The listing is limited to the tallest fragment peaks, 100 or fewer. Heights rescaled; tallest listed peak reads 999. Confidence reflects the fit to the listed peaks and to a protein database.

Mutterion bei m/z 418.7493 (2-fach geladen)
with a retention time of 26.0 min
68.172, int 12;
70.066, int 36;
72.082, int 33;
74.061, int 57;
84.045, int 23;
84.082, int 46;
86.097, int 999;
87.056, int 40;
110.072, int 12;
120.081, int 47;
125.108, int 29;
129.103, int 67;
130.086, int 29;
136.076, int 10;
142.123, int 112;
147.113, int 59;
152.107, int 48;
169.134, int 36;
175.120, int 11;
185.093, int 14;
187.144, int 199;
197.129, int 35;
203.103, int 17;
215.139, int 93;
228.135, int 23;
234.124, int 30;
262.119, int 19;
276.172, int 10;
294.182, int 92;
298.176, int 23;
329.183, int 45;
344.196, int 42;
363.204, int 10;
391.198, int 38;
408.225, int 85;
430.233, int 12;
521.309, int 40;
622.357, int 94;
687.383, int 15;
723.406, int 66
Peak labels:
y1+ +K: 147.113
y2+ +F: 294.182
y3+ +N: 408.225
y4+ +L: 521.309
y5+ +T: 622.357
y6+ +T: 723.406
b2+ +LT: 215.139
y1-H2O+: 129.103
y1-NH3+: 130.086
y2-H2O+: 276.172
y3-NH3+: 391.198
b2-H2O+: 197.129
b3-H2O+: 298.176
a2+: 187.144
internal-TT-H2O: 185.093
internal-TT: 203.103
internal-LN: 228.135
internal-NF-CO: 234.124
internal-NF: 262.119
internal-TLN: 329.183
internal-TTLN: 430.233
T immonium: 74.061
K-NH3 immonium: 84.082
L/I immonium: 86.097
N immonium: 87.056
F immonium: 120.081
Proposed peptide: LTTLNFK [99%]
Monoisotopic mass: 835.4804 Da
Intensity explained: 84%
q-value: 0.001
Measured neutral mass: 835.484 Da

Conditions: Sample details: material: dried whole insect powder. The digesting enzyme was trypsin. The measurements were made on Q Exactive HF.